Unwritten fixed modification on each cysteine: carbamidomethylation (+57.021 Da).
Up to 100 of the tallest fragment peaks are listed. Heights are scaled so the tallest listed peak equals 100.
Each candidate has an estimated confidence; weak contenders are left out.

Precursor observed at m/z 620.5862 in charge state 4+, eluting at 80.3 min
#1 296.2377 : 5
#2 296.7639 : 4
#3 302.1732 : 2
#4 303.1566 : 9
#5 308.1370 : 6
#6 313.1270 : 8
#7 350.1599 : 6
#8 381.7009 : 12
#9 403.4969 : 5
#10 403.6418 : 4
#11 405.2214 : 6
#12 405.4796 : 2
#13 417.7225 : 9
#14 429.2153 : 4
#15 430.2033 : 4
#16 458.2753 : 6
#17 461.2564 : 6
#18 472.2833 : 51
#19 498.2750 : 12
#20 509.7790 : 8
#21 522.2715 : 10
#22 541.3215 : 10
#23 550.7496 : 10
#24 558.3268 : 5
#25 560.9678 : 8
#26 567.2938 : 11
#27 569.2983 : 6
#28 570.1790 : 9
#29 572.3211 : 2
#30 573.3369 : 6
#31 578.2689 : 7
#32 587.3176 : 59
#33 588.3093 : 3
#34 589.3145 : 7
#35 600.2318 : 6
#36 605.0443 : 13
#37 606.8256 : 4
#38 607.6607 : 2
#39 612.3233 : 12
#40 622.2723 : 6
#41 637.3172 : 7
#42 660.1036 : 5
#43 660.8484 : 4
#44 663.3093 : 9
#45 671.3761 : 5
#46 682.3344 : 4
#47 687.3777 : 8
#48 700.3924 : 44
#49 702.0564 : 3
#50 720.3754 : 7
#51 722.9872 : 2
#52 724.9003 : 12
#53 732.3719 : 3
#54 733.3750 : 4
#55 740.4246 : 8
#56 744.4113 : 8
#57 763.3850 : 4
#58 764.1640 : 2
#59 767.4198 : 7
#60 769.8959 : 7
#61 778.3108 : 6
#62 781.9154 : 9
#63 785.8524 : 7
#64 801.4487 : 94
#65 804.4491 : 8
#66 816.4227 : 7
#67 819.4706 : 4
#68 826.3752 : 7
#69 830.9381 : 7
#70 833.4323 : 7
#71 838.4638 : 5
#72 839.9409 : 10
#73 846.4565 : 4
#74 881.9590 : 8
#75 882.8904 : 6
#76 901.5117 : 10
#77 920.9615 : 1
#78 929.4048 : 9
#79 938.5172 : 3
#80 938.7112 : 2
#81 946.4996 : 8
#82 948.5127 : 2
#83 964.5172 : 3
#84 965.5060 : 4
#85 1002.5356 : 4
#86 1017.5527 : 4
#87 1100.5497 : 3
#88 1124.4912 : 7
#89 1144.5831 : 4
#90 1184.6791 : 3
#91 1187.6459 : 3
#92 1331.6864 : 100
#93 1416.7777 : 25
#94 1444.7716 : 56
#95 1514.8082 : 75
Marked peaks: 472.2833: y4, 587.3176: y5 +D, 700.3924: y6 +I, 801.4487: y7 +T, 964.5172: y8 +Y, 965.5060: y17^2+, 417.7225: b7^2+, 572.3211: b10^2+ +IPV, 1331.6864: b12 +MG, 1444.7716: b13 +L, 839.9409: b15^2+ +AY, 569.2983: y5-18, 946.4996: y8-18, 1017.5527: y9-18, 1187.6459: y11-18, 1514.8082: y14-18, 816.4227: b7-18, 830.9381: b15-18^2+, 1416.7777: a13, 498.2750: int. PVMGL, 733.3750: int. PLHTFH
Hits:
#1 TPLHTFHIPVMGLAYTIDSPIR, probability 90%
Modifications: none
Chemical formula: C115H179N29O30S
Precursor mass error: +2.6 ppm
Matched intensity: 57%
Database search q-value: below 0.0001
Protein: Uncharacterized protein (SAMN05444388_11124, A0A1M5T826)
Position in protein: 4-25
Precursor neutral mass: 2478.316 Da
Residues whose order the peaks leave open: T1-T5, F6-H7, I8-V10, M11-G12, S19-R22

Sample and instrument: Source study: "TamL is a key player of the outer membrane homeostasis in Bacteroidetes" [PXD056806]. Derived from Flavobacterium johnsoniae. Sample details: medium: CYE medium. The digest was prepared with trypsin. Note that the instrument was timsTOF Pro.